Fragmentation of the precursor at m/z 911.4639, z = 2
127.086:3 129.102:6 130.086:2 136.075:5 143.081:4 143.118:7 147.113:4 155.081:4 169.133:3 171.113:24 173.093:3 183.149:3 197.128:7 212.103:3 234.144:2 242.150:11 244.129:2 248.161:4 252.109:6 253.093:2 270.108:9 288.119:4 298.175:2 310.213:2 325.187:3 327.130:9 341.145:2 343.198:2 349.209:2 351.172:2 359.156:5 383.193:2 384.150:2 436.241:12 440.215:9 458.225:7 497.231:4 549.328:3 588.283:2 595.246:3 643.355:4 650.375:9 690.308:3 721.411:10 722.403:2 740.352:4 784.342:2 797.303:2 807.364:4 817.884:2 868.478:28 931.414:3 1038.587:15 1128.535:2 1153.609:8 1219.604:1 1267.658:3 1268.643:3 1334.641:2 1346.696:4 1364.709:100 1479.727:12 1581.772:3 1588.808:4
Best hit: VAATDPNDGIFATISTTK, secure, 99%
Modifications: none | Formula: C79H128N20O29 | Monoisotopic mass: 1820.9156 Da | Error: -1.3 ppm | Intensity explained: 79% | Bond coverage: 15 of 17
Ions assigned: y1-H2O+ = 129.102 | y1-NH3+ = 130.086 | internal AA = 143.081 | a2+ = 143.118 | y1+ = 147.113 | internal AT-H2O = 155.081 | b2+ = 171.113 | internal AT = 173.093 | internal PN = 212.103 | b3+ = 242.150 | internal AAT = 244.129 | y2+ = 248.161 | internal ATD-H2O = 270.108 | internal ATD = 288.119 | b4-H2O+ = 325.187 | internal DPN = 327.130 | b4+ = 343.198 | y3+ = 349.209 | internal AATD = 359.156 | internal PNDG = 384.150 | y4+ = 436.241 | b5-H2O+ = 440.215 | b5+ = 458.225 | y5+ = 549.328 | y6+ = 650.375 | y7+ = 721.411 | b8+ = 784.342 | y8+ = 868.478 | y10+ = 1038.587 | y11+ = 1153.609 | y12+ = 1267.658 | y13-H2O+ = 1346.696 | y13+ = 1364.709 | y14+ = 1479.727

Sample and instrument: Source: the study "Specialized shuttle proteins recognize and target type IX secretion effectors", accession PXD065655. Sampled organism(s): Flavobacterium johnsoniae. enzyme=trypsin. Spectrometer: Q Exactive Plus. Peaks come from MaxQuant's processed lists, in which most multiply charged fragments are given as 1+.